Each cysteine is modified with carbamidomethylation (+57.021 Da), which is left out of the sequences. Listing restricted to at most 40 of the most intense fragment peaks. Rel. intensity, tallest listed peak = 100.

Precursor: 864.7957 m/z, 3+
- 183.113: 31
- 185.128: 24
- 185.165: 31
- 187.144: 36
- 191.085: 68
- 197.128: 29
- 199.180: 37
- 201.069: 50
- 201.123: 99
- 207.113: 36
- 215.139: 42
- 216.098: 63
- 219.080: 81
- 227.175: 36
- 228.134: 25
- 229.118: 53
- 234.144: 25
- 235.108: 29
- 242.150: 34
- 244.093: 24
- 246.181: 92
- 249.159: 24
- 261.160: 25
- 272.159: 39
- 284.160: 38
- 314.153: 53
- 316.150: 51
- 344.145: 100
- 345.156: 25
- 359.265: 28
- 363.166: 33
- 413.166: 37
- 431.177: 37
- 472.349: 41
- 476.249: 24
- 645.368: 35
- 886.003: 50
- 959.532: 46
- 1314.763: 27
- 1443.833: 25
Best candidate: MSLDDLFSQIQSGNVKELDIIVK
Match confidence: probable
Elemental formula: C114H190N28O38S
Bond coverage: 7 of 22
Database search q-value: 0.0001
Organism: Roseburia intestinalis
Precursor neutral mass: 2591.365 Da
Order taken from the database: M1-S2, L3-L6, S8-Q11, S12-D19, V22-K23
Matched peaks: 191.085 a2, 201.069 b2-18, 219.080 b2, 246.181 y2, 314.153 b3-18, 316.150 internal SLD, 344.145 internal LDD, 345.156 internal FSQ-18, 359.265 y3, 363.166 internal FSQ, 431.177 internal SLDD, 472.349 y4, 476.249 internal LFSQ, 886.003 y16^2+, 959.532 y17^2+, 1314.763 y12

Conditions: The biological source of the sample is Roseburia intestinalis L1-82. Recorded for this sample: strain: L1-82; genome: PRJNA30005; medium: YCFA with 0.5% glucose; time: mid-exponential phase. enzyme=trypsin. MS/MS on Q Exactive, fragmentation by HCD.